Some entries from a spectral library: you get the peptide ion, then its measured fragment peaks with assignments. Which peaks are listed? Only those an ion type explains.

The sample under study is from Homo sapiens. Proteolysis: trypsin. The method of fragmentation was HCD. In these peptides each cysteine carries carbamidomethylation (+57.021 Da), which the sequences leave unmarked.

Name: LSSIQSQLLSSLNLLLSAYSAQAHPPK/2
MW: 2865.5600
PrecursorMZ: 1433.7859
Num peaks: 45
129.102 5 y1-H2O
147.113 6 y1
173.128 9 a2
183.113 6 b2-H2O
198.087 7 int(QS-H2O)
201.124 5 b2
216.098 8 int(QS)
226.155 7 y2-H2O
242.150 6 int(IQ)
244.166 16 y2
270.145 14 b3-H2O
311.171 8 int(SIQ-H2O)
323.208 6 y3-H2O
326.145 5 int(QSQ-H2O)
329.182 8 int(SIQ)
341.218 100 y3
344.157 4 int(QSQ)
355.233 5 int(QLL)
383.229 4 b4-H2O
460.267 7 y4-H2O
478.276 9 y4
511.286 6 b5-H2O
529.299 4 b5
549.315 5 y5
677.372 9 y6
726.377 6 b7-H2O
744.389 6 b7
748.410 7 y7
835.442 16 y8
839.463 9 b8-H2O
857.472 10 b8
952.542 6 b9-H2O
970.554 7 b9
998.506 17 y9
1069.541 16 y10
1156.574 35 y11
1269.659 21 y12
1382.742 15 y13
1424.786 6 parent-H2O 2+
1484.826 6 b14
1495.827 5 y14
1609.877 10 y15
1722.957 4 y16
1809.983 5 y17
1897.022 7 y18
Estimated confidence: 0.99